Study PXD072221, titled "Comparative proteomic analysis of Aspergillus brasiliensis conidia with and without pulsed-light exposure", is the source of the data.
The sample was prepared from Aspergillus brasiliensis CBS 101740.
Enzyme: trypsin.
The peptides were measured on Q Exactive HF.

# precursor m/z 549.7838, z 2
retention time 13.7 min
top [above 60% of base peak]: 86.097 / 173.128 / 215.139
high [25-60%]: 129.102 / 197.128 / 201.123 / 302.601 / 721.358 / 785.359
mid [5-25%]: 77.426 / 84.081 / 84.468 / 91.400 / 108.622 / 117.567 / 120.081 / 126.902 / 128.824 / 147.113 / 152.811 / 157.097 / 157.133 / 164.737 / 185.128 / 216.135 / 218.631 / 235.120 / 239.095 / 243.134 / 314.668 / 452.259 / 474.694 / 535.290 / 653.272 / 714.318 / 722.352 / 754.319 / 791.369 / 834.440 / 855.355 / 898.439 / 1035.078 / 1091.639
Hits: {"SLIADM(ox)PHAK": "confident, 99%"}
Chemical formula: C47H79N13O15S
Theoretical neutral mass: 1097.5539 Da
Precursor mass error: -0.8 ppm
Protein: DUF6987 domain-containing protein (ASPBRDRAFT_130294, A0A1L9UDQ2)
Taxon: Aspergillus brasiliensis
Residues the ladder does not order: S1-L2, D5-M6, P7-A9
Peaks accounted for:
84.081: imm. K-NH3
86.097: imm. L/I
129.102: y1-H2O+
147.113: y1+
173.128: a2+
201.123: b2+
452.259: y4+
714.318: y6+
721.358: y7-CH4SO+
785.359: y7+
834.440: y8-CH4SO+
898.439: y8+